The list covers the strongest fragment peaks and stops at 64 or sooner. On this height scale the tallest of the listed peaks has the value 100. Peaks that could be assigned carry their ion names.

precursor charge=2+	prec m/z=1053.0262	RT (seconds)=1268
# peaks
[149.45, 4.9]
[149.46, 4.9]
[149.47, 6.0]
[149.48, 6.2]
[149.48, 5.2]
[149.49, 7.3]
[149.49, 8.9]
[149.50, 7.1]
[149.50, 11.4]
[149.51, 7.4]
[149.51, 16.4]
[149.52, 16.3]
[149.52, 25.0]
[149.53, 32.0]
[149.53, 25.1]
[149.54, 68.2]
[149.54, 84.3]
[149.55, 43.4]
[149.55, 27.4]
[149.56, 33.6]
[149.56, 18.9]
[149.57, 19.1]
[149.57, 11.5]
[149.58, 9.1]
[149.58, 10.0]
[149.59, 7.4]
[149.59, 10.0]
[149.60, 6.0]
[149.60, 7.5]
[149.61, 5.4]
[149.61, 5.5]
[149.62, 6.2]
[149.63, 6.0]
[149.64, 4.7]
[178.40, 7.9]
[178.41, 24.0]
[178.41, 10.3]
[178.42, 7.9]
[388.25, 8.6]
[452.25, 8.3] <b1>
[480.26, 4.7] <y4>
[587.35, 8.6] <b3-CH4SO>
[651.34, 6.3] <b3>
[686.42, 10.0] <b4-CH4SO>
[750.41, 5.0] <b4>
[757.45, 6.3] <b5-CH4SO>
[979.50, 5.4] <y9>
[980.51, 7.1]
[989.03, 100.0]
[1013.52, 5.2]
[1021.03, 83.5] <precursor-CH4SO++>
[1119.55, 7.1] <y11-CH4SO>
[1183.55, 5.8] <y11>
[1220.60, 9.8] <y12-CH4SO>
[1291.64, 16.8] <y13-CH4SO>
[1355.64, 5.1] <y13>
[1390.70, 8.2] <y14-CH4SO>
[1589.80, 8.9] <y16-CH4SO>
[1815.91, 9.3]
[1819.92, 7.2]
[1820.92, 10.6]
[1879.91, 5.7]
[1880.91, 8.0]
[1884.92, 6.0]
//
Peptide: (tmtpro)-M(ox)AQVATGM(ox)GSNQITFGR, probability 90%
Modifications: a TMTpro tag on the N-terminus, oxidation on M1 and oxidation on M8; Formula: C81[13C]7H146N24[15N]2O29S2; Monoisotopic mass: 2104.0366 Da; Error: +0.6 ppm; Cleavages seen: 6 of 16; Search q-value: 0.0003; Source protein: Epsin-2 (EPN2, O95208); Organism: Homo sapiens; Precursor neutral mass: 2104.038 Da; Order taken from the database: A2-Q3, A5-T6, G7-M8, G9-I13, T14-R17

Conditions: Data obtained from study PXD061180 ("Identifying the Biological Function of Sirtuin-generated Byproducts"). The sample was taken from Homo sapiens. Experimental condition: strain: HCT116; material: cell lysate; extract: soluble fraction after 48-58 °C heat gradient; multiplexed treatments: water control, O-acetyl-ADP-ribose, ADP-ribose, nicotinamide, NAD, AMP (1 mM each). Peptides were produced with trypsin as the protease. Note that the data were acquired on Orbitrap Fusion Lumos with HCD fragmentation.